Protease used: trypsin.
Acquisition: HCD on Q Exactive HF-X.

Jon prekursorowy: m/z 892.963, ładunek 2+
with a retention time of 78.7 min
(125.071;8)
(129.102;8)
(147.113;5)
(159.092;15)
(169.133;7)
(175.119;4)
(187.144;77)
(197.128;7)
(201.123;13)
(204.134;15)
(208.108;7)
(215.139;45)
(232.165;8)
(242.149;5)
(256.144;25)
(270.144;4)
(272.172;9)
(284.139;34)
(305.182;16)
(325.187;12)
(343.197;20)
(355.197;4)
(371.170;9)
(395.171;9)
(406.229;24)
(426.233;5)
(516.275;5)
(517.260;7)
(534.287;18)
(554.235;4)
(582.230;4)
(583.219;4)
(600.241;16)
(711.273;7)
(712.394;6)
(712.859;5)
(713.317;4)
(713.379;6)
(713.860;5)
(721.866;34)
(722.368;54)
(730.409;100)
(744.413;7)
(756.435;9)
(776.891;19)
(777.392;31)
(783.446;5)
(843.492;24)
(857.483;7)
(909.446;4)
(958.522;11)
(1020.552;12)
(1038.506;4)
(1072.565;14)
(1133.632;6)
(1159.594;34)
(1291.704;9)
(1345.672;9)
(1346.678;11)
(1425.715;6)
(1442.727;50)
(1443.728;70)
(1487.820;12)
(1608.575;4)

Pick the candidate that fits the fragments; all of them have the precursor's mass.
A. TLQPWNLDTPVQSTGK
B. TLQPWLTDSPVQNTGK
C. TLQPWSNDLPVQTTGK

C: TLQPWSNDLPVQTTGK. Count of matched b and y ions: 9 for A, 9 for B and 15 for C.

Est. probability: 99%
Interpreted peaks:
ion	m/z
y7	730.409
a2	187.144
y13 isotope	1443.728
y13^2+ isotope	722.368
y13	1442.727
b2	215.139
y11	1159.594
y13^2+	721.866
int PW	284.139
y14-H2O^2+ isotope	777.392
int PW-CO	256.144
y8	843.492
y4	406.229
b3	343.197
y14-H2O^2+	776.891
y5	534.287
int PWSND	600.241
y3	305.182
y2	204.134
Imm-W	159.092
y10	1072.565
b3-H2O	325.187
y9	958.522
y12 isotope	1346.678
int PWS	371.170
y12	1345.672
y1-H2O	129.102
y5-NH3	517.260
b2-H2O	197.128
y7-H2O	712.394
y7-NH3	713.379
int LQ	242.149
y1	147.113
y5-H2O	516.275
y13-H2O^2+	712.859
int PVQT	426.233